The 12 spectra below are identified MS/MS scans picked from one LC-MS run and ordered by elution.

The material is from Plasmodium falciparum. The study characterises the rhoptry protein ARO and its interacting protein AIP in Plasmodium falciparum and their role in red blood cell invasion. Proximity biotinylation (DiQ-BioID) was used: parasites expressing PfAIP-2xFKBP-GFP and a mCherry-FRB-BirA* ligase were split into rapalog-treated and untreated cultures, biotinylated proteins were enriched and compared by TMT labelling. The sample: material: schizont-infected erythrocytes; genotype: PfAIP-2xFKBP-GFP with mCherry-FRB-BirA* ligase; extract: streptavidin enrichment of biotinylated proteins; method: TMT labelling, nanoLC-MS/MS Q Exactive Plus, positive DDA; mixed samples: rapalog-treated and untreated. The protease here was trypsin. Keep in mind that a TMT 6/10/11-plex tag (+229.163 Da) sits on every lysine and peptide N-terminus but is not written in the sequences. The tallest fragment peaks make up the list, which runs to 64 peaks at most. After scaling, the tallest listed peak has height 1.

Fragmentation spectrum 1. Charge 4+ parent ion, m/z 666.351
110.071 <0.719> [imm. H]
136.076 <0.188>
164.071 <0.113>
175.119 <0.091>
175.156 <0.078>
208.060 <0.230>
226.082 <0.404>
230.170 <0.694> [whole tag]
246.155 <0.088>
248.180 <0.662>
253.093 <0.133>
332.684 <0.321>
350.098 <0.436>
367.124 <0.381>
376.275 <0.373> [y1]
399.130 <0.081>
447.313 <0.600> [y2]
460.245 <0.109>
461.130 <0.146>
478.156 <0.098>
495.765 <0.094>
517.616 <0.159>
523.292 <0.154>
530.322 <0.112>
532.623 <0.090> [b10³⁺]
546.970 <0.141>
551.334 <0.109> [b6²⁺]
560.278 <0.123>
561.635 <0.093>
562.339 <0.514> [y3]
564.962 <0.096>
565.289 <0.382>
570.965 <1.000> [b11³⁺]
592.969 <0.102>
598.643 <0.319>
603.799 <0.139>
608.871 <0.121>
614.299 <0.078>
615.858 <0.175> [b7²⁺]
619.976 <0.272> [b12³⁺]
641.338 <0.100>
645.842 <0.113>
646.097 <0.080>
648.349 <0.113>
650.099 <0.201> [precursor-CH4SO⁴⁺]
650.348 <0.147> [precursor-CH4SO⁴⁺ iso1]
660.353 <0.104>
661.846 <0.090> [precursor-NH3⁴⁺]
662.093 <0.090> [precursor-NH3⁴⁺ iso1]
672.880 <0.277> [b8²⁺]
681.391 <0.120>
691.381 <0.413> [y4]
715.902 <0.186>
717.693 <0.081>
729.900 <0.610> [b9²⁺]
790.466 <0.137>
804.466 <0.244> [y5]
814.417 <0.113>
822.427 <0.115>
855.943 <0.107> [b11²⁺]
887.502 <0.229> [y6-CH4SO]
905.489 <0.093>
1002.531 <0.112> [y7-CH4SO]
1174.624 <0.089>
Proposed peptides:
1. GTLNEKENNHDM[+15.9949]LEDAK with an M+1 precursor (near certain)
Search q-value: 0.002

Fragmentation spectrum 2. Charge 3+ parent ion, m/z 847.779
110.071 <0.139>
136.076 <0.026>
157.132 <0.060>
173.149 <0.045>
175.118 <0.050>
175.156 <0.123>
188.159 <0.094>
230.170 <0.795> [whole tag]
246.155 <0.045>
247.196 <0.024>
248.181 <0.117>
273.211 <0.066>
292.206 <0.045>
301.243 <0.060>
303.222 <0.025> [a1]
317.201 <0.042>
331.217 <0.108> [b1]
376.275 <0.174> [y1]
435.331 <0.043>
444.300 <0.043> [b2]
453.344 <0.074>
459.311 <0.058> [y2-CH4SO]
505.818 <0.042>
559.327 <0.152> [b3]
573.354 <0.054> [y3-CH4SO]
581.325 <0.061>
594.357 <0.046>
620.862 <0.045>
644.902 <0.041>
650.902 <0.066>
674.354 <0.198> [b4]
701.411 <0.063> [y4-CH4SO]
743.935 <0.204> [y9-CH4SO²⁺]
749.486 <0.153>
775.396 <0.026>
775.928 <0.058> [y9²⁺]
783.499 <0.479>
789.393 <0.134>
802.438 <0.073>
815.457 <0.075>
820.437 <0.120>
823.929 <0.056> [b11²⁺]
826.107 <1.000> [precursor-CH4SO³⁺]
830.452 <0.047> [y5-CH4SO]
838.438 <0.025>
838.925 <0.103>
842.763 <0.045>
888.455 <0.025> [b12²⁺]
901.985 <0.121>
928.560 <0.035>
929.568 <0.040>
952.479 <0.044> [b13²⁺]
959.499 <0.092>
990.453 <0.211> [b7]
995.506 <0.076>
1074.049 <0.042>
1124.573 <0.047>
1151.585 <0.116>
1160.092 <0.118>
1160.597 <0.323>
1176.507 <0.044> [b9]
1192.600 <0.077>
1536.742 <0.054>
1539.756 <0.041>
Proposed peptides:
1. TLDDSNDGELKEQNM[+15.9949]K with an M+1 precursor (near certain)
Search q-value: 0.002

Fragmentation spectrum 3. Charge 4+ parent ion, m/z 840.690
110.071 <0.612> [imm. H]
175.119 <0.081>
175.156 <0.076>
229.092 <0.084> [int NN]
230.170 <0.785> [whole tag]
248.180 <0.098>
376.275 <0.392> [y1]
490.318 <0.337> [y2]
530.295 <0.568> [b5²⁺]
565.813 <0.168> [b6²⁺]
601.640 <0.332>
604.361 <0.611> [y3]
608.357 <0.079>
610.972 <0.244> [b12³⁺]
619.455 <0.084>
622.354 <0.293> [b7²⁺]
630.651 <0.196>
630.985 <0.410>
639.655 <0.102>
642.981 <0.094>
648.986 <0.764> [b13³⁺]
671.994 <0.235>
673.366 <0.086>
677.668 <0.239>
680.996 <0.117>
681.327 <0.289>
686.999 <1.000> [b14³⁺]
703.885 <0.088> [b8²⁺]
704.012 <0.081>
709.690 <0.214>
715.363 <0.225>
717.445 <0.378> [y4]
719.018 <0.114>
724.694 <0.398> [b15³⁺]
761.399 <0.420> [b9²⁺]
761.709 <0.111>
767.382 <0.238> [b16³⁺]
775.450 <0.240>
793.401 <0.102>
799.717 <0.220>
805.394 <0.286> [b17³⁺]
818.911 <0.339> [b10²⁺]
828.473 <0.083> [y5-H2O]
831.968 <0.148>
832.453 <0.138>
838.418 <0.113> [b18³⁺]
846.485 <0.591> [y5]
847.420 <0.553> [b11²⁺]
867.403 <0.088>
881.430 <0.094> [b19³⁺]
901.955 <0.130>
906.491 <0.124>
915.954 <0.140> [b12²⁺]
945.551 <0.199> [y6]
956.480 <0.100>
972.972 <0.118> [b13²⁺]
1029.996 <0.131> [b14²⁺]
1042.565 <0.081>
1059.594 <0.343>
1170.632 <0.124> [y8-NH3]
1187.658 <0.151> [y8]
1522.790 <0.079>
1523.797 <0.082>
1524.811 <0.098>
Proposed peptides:
1. NENKDAIYDDGHNNIQNVEINNK with an M+1 precursor (very likely)
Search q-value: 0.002

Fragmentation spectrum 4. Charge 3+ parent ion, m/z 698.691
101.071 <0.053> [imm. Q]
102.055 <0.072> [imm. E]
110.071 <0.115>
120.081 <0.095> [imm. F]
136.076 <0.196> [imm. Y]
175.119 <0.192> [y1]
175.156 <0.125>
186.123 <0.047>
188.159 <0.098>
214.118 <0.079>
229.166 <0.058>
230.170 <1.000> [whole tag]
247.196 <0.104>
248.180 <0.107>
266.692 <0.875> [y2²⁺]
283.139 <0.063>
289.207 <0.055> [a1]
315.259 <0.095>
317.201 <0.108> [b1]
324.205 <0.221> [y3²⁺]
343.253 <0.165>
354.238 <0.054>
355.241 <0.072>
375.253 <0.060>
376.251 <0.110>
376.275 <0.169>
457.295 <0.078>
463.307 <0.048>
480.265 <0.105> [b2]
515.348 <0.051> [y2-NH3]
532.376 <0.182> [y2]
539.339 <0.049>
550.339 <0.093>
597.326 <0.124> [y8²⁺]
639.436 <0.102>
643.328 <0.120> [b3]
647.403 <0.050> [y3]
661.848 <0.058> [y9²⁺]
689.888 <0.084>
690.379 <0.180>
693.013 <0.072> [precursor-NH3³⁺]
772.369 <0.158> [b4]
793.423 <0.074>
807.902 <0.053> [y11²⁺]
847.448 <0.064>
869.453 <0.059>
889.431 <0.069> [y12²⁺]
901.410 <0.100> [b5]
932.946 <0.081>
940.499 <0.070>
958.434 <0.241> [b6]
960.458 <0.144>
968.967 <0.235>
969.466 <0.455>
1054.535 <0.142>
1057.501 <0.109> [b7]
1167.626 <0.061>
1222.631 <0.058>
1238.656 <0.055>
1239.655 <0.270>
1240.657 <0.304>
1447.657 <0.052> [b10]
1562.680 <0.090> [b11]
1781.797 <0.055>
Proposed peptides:
1. SYYEEGVQFDDKR (near certain)
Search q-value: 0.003

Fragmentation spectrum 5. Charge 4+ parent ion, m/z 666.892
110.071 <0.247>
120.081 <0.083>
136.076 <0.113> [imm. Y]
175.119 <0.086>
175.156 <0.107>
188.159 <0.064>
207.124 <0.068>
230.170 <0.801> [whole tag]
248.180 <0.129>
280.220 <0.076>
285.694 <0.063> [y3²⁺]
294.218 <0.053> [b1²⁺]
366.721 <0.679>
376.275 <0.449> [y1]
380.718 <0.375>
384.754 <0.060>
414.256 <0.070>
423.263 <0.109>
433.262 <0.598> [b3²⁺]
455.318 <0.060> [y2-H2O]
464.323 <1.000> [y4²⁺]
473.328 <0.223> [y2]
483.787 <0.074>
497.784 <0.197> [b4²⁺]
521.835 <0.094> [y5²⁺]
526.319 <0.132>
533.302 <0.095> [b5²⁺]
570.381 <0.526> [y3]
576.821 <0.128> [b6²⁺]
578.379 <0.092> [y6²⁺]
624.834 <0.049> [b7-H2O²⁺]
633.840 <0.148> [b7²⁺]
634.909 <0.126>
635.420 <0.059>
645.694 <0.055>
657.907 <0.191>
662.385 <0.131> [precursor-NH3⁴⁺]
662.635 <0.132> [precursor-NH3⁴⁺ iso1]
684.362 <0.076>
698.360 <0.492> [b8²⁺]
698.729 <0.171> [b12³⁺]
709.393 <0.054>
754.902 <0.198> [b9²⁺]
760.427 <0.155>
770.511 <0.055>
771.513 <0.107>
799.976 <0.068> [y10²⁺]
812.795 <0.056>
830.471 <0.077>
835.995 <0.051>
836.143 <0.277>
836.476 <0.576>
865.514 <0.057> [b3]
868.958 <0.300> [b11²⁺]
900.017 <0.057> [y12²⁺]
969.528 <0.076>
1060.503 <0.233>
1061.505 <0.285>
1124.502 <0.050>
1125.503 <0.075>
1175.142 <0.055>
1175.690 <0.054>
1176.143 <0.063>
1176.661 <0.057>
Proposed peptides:
1. KYDEASNELLDKPPK with an M+1 precursor (near certain)
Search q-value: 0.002

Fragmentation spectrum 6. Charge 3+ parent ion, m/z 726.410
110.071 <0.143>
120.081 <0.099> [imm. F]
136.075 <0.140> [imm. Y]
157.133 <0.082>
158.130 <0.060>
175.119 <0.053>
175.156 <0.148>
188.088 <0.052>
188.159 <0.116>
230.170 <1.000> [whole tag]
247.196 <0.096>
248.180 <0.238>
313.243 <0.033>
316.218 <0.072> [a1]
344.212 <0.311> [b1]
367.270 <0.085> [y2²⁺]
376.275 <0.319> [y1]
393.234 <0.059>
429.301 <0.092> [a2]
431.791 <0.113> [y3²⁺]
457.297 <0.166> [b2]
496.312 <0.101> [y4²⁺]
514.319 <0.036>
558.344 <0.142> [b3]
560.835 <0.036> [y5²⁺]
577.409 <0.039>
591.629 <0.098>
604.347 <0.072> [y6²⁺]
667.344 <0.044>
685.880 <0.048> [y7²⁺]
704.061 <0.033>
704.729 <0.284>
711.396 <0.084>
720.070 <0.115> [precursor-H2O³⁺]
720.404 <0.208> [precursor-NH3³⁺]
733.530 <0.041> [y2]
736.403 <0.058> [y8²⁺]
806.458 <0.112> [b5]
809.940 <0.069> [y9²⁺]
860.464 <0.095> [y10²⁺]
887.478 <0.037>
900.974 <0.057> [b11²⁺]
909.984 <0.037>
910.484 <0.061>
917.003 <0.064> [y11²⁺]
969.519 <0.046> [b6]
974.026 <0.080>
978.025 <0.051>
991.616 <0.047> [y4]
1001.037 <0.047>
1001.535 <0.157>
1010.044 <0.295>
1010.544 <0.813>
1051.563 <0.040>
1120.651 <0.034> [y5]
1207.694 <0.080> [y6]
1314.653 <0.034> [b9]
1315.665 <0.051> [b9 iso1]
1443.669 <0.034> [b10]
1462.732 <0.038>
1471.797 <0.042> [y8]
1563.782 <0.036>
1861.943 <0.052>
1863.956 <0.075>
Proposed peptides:
1. NLTFTYSEEEKK with an M+1 precursor (near certain)
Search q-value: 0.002

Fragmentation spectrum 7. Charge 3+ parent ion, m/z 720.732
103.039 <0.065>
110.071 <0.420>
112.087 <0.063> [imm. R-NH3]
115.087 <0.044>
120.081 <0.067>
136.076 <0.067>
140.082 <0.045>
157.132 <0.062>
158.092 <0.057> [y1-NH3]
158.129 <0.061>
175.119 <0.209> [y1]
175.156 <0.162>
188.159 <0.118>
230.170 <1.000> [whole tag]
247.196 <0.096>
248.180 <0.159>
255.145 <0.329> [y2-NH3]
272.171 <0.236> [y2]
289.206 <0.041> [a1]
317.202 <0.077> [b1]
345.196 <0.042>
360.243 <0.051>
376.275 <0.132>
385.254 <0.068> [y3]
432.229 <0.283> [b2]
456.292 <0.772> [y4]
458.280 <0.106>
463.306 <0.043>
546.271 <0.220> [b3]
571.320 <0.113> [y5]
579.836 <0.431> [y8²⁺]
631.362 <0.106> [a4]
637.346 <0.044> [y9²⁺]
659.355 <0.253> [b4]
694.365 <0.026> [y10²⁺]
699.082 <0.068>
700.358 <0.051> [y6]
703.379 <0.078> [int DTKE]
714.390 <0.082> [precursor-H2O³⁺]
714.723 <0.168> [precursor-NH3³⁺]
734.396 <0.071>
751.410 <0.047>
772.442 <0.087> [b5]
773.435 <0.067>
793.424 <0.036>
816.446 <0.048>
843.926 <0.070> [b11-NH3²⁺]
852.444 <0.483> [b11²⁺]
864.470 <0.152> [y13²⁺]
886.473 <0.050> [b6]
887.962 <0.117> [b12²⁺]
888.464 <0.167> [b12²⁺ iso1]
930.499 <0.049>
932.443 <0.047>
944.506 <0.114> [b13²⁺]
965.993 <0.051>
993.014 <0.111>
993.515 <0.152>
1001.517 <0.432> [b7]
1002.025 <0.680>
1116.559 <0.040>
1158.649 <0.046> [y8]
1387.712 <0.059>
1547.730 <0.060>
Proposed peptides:
1. SDNIINDTKEDALPR with an M+1 precursor (near certain)
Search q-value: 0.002

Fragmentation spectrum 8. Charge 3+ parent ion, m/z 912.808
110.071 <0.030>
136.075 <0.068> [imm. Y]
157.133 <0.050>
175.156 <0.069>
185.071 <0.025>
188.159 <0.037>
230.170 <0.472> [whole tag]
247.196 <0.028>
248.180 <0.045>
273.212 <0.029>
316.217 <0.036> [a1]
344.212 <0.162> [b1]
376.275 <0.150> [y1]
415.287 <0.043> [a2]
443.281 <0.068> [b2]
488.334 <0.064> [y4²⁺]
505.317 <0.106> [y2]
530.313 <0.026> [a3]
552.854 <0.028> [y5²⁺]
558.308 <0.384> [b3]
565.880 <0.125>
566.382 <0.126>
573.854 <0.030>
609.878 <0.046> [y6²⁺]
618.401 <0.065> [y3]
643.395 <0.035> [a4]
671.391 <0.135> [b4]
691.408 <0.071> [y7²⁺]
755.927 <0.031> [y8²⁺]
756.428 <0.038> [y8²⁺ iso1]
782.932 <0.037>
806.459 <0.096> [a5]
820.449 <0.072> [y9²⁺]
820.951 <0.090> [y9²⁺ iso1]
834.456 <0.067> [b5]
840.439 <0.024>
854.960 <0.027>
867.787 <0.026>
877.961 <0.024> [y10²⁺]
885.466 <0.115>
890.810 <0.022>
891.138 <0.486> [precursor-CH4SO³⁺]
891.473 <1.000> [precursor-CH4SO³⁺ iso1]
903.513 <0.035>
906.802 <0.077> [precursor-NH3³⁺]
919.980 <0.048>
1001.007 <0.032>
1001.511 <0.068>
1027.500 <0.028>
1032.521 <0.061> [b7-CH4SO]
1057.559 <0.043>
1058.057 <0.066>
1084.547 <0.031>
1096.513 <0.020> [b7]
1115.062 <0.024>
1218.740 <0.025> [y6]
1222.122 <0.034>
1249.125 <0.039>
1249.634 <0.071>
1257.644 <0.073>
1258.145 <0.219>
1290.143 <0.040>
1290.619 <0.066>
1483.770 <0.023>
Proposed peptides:
1. NVDIYM[+15.9949]DEEYNEKIEK with an M+1 precursor (near certain)
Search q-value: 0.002

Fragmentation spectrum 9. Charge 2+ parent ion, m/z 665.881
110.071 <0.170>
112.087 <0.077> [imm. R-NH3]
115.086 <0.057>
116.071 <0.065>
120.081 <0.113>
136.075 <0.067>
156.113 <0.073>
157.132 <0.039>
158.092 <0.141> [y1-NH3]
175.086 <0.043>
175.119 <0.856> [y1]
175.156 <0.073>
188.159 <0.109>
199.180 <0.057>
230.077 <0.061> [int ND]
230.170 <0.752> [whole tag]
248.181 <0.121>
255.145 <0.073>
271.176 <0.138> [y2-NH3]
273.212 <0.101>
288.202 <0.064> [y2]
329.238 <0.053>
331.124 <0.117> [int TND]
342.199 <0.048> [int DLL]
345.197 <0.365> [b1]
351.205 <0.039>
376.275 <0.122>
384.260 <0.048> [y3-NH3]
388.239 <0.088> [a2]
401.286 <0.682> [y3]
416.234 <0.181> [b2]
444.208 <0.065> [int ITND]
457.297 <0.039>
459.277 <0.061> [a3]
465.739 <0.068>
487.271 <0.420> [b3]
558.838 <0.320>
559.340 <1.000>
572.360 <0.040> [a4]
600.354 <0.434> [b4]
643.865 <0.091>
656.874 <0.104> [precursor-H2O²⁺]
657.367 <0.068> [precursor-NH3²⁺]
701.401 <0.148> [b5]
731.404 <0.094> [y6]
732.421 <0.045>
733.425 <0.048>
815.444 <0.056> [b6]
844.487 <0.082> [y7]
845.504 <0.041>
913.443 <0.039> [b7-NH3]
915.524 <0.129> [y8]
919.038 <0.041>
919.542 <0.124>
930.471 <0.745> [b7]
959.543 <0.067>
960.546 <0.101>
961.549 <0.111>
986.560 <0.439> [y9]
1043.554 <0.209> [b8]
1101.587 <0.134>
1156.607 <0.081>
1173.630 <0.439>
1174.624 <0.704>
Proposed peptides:
1. DAAITNDLLR (near certain)
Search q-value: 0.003

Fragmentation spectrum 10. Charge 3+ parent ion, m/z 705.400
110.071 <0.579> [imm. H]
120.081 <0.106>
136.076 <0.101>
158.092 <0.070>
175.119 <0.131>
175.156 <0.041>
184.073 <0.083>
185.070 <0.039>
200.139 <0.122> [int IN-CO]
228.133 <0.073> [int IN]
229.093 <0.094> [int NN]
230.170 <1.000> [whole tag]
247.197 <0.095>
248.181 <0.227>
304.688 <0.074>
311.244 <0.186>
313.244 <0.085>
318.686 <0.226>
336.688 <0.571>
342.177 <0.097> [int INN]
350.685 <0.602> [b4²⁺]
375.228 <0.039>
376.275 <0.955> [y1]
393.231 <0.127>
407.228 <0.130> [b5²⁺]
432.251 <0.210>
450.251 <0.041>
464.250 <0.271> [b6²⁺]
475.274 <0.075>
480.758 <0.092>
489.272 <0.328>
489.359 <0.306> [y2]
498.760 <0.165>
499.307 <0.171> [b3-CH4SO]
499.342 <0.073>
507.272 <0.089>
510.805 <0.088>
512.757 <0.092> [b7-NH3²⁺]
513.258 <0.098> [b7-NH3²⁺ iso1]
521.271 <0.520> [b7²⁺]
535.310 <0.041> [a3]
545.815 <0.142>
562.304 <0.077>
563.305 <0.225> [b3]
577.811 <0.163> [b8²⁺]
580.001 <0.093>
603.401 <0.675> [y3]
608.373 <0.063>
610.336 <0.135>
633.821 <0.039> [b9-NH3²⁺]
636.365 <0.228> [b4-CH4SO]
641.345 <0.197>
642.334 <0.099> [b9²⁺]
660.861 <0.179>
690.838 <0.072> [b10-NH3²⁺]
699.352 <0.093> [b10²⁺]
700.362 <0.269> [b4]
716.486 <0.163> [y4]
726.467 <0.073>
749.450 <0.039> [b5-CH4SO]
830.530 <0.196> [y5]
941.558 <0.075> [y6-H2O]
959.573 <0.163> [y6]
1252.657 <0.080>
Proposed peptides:
1. SM[+15.9949]VHINNLENINIK with an M+1 precursor (near certain)
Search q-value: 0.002

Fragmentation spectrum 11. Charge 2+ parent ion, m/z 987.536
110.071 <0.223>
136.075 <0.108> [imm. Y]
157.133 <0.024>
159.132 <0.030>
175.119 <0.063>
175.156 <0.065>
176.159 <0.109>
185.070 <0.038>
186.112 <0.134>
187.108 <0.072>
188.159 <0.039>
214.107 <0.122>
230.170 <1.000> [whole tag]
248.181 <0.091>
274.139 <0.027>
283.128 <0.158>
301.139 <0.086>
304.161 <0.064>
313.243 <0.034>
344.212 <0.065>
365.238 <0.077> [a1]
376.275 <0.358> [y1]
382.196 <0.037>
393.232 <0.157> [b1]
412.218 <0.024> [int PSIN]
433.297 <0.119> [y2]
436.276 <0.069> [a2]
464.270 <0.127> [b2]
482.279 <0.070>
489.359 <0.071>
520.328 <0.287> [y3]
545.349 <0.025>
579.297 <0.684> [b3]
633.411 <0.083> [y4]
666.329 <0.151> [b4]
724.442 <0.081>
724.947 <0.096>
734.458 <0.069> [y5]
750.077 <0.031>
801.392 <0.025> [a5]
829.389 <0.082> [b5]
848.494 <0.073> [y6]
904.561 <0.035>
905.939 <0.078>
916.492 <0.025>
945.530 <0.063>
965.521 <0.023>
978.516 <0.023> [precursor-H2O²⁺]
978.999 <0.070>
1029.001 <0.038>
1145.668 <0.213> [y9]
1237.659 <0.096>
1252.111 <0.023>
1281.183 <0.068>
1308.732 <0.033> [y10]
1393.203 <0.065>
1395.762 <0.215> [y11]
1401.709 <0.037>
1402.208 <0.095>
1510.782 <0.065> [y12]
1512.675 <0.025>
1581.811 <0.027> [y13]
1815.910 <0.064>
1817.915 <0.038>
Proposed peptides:
1. YAN[+0.9840]SYPSINTISGK (near certain)
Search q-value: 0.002

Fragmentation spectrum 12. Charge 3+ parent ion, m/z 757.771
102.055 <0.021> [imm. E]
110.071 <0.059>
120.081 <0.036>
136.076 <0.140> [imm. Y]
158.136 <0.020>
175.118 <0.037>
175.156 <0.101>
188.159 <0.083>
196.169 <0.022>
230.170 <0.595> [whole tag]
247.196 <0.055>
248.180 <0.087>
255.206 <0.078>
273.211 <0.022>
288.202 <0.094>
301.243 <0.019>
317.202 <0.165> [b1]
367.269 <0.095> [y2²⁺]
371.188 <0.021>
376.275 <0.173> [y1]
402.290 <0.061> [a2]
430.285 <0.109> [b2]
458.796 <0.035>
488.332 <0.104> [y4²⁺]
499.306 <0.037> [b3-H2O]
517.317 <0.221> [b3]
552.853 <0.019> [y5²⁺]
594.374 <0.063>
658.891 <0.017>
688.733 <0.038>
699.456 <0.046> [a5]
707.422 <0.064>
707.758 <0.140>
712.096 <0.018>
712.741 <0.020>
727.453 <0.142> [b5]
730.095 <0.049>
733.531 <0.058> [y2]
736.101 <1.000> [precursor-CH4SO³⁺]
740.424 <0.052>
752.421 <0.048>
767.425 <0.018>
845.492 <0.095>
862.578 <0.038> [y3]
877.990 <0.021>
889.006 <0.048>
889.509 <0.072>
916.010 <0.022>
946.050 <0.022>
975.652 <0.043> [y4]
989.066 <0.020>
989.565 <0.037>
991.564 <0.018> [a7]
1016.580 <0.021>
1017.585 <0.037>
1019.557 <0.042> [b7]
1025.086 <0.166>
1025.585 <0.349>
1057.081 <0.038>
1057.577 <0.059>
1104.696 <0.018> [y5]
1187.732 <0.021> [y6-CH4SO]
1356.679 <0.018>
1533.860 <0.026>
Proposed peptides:
1. SISPLYEM[+15.9949]ELEKK with an M+1 precursor (near certain)
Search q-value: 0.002